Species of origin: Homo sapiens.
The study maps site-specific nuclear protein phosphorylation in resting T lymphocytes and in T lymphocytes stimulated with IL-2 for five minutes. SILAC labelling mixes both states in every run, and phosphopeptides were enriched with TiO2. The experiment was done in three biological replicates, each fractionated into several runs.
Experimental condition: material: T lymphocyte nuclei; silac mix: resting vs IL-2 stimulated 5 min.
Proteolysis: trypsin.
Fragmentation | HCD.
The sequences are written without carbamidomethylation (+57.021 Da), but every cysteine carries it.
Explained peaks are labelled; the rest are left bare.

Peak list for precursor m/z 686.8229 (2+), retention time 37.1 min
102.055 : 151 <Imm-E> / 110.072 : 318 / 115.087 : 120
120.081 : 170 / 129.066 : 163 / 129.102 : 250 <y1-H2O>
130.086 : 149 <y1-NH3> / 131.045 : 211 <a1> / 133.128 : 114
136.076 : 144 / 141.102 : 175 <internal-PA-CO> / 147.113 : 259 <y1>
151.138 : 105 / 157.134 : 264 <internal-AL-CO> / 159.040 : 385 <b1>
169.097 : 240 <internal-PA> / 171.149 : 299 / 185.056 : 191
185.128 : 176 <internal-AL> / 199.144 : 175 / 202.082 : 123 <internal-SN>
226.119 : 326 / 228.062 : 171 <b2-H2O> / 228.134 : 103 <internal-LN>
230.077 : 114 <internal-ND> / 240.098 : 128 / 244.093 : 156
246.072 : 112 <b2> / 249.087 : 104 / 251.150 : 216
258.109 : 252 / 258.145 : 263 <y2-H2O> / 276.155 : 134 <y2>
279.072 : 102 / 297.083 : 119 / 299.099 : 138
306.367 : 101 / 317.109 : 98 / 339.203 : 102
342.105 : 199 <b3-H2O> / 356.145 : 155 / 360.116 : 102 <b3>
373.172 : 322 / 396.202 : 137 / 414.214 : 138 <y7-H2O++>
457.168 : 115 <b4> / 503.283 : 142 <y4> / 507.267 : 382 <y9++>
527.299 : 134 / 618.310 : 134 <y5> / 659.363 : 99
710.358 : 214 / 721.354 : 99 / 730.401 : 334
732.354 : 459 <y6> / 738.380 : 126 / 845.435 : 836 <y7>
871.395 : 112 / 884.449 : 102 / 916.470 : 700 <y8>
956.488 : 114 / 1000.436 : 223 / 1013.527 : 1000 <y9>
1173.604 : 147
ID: [Carbamyl]-N[Deamidated]SNPALNDNLEK
ID confidence: 0.99
Mods: carbamylation on the N-terminus and deamidation on N1
Error: +3.4 ppm
Share of listed intensity explained: 56%
Cleavages seen: 10 of 11
Neutral mass: 1371.631 Da
Order taken from the database: N9-L10